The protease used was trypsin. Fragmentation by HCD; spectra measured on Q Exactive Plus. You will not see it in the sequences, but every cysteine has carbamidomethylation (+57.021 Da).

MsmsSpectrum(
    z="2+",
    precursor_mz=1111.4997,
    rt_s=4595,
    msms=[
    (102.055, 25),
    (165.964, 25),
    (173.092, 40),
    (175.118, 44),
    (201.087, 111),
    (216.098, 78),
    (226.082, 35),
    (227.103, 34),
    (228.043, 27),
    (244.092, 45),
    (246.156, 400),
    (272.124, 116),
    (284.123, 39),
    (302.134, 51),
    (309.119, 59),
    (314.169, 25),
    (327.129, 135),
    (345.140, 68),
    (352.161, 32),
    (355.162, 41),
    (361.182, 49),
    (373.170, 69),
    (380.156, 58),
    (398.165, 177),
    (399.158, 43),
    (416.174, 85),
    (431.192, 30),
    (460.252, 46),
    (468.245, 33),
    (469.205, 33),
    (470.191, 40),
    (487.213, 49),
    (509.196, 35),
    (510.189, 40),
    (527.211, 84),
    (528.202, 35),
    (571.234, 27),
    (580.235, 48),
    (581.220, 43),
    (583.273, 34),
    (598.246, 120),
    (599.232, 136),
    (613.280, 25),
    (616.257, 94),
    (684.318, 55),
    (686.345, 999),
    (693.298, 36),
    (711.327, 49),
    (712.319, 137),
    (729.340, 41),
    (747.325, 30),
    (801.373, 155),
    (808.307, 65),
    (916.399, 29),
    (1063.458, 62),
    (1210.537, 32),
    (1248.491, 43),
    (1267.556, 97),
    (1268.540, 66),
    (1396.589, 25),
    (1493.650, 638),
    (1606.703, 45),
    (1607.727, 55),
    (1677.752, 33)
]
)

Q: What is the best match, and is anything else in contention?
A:
* ENTAEALPEGFFDDPEVDAR 0.98

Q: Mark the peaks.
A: 175.12 y1; 246.16 y2; 361.18 y3; 460.25 y4; 686.35 y6; 801.37 y7; 916.40 y8; 1063.46 y9; 1210.54 y10; 1267.56 y11; 1396.59 y12; 1493.65 y13; 747.33 y13++; 244.09 b2; 345.14 b3; 416.17 b4; 616.26 b6; 729.34 b7; 226.08 b2-H2O; 327.13 b3-H2O; 398.17 b4-H2O; 527.21 b5-H2O; 598.25 b6-H2O; 599.23 b6-NH3; 711.33 b7-H2O; 712.32 b7-NH3; 102.06 a1; 216.10 a2; 173.09 int(TA); 201.09 int(AE); 227.10 int(PE); 272.12 int(AEA); 284.12 int(PEG); 302.13 int(TAE); 314.17 int(EAL); 373.17 int(TAEA); 431.19 int(PEGF)

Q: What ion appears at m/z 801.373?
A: At m/z 801.373: y7, corresponding to the last 7 residues (DPEVDAR), charge 1+.